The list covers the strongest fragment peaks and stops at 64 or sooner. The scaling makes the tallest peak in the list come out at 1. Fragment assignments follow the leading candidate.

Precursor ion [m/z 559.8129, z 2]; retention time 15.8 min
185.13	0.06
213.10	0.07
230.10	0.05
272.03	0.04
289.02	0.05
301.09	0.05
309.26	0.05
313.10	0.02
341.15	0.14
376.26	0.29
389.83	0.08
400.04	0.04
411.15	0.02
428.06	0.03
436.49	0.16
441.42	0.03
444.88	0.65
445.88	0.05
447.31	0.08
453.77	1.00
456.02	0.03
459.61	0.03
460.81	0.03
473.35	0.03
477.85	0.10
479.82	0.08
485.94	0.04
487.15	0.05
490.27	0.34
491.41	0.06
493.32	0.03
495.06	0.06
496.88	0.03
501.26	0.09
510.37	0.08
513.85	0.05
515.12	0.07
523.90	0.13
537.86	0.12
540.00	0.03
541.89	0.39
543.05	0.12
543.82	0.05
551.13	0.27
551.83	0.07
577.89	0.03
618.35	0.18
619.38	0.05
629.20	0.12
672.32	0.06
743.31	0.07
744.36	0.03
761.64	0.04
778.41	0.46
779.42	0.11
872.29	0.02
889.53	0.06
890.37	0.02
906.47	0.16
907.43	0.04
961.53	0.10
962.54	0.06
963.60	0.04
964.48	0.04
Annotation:
y1	376.26
y2	490.27
y3	618.35
y4	778.41
y5	906.47
y5^2+	453.77
y6^2+	510.37
b2	213.10
b3	341.15
b4	501.26
b5	629.20
b6	743.31
a2	185.13
y2 M+1	491.41
y3 M+1	619.38
b6 M+1	744.36
y4 M+1	779.42
y5 M+1	907.43
Peptide: VIQC(cam)QNK(tmt) 99%
Molecular formula: C44[13C]4H84N13[15N]O14S
Precursor mass error: -0.4 ppm
Cleavages seen: 6 of 6
Protein: Store-operated calcium entry-associated regulatory factor (SARAF, Q96BY9)
Location: 80-86
Taxon: Homo sapiens

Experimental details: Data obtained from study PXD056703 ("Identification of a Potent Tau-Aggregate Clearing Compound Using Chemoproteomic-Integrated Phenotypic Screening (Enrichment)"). Sampled organism(s): Homo sapiens. The sample: strain: SH-SY5Y; material: cell lysate; extract: streptavidin enrichment of probe-labelled proteins. Peptides were produced with trypsin as the protease. Instrument and fragmentation method: Orbitrap Fusion Lumos, CID. The fragment scans are low resolution (about ±0.5 m/z).